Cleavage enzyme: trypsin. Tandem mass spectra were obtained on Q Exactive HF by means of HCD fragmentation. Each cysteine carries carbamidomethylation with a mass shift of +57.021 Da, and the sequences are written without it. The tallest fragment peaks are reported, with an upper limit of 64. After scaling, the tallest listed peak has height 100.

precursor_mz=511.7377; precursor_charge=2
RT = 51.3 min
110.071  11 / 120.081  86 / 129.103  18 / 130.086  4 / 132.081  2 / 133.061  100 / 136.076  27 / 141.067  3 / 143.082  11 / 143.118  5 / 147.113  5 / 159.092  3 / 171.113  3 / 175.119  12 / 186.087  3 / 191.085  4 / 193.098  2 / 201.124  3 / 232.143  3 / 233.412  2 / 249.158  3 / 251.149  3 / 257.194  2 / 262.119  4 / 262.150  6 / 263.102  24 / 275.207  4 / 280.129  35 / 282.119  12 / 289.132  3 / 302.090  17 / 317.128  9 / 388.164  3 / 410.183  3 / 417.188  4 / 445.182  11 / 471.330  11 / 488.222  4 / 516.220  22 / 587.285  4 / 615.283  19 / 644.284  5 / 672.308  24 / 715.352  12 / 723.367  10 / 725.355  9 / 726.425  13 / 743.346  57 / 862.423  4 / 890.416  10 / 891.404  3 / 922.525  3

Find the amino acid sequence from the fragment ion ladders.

From precursor m/z 511.7377 and charge 2+, the neutral mass comes to 1021.461 Da.

Beginning at a proton (1.007), read the b ions from the N-terminus:
b? 282.119: +281.112 = a stretch that the mass alone does not identify
b? 445.182: +163.063 = Y
b? 516.220: +71.038 = A
b? 615.283: +99.063 = V
b? 672.308: +57.025 = G
b? 743.346: +71.038 = A
b? 890.416: +147.070 = F
From the final b ion to the full peptide (MH+, water subtracted): 114.04 = N

Together the steps give {281.112}YAVGAFN, with each open stretch written as its mass.

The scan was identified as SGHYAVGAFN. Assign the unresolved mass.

281.112 Da is SGH, whose residues add up to 281.112.
Calculated mass 1021.462 Da; observed 1021.461 Da.

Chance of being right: 0.99
Ions assigned: 110.071 = imm H, 120.081 = imm F, 133.061 = y1, 136.076 = imm Y, 143.118 = internal-AV-CO, 171.113 = internal-AV, 262.119 = y2-H2O, 263.102 = y2-NH3, 280.129 = y2, 282.119 = b3, 417.188 = a4, 445.182 = b4, 488.222 = a5, 516.220 = b5, 615.283 = b6, 672.308 = b7, 715.352 = a8, 743.346 = b8, 862.423 = a9, 890.416 = b9